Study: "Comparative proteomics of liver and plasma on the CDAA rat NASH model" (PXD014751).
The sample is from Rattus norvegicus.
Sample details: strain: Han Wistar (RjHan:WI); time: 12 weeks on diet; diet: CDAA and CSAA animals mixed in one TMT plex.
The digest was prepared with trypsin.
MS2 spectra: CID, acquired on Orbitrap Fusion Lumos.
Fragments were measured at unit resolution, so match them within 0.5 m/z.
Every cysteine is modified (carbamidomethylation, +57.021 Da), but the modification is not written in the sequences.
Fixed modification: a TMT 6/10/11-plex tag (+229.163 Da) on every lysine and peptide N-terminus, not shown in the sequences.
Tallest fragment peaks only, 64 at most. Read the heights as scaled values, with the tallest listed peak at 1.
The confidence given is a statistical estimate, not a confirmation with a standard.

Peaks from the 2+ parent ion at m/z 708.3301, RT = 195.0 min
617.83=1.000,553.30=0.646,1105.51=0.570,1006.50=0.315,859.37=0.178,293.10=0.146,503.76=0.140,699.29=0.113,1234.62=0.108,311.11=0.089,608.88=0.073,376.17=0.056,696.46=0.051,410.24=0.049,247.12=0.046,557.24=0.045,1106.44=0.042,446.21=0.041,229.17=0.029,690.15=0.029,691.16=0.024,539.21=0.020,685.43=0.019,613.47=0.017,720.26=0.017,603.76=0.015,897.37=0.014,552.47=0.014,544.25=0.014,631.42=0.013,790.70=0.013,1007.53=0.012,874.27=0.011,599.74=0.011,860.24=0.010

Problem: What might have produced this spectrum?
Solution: YDTSYFVEY
Certainty: almost certain, 99%
Runners-up: none in contention

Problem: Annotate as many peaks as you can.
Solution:
311.11	y2
410.24	y3
557.24	y4
696.46	b4
859.37	b5
1006.50	b6
1105.51	b7
1234.62	b8
293.10	y2-H2O
539.21	y4-H2O
699.29	precursor-H2O++
860.24	b5 isotope
1007.53	b6 isotope
1106.44	b7 isotope

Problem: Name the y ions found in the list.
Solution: y2, y3 and y4.